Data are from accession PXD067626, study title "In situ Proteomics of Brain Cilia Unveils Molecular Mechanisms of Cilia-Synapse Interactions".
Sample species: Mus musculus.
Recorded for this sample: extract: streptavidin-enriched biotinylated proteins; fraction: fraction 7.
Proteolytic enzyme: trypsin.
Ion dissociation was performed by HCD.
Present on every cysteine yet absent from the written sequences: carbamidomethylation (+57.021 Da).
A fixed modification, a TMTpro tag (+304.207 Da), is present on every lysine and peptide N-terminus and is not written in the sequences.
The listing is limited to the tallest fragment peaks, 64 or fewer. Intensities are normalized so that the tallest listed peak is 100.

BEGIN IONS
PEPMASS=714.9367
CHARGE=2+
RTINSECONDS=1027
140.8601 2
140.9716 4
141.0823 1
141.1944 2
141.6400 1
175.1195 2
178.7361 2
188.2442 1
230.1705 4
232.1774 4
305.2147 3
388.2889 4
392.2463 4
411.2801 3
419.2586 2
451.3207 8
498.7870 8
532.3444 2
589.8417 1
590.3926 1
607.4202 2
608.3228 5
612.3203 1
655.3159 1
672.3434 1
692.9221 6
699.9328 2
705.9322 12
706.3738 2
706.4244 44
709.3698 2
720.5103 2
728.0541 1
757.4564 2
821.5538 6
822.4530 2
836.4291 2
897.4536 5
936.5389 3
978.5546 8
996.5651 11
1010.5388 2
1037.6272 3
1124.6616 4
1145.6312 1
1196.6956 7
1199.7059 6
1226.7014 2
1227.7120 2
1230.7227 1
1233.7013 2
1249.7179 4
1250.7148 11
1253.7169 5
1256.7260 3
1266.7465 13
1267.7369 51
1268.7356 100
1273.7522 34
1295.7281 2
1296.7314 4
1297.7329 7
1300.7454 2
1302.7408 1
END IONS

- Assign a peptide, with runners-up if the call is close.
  {"SSETLRK": 0.90}

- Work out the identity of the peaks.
  p-NH3(2+) 706.42 | p-H2O(2+) 705.93 | b6 978.55 | y1 451.32 | y4 821.55 | b3 608.32 | b1 392.25 | cleaved tag 305.21 | y6 1037.63 | y4(2+) 411.28 | b4 709.37 | y3 720.51 | b5 822.45 | y2 607.42 | y2-NH3 590.39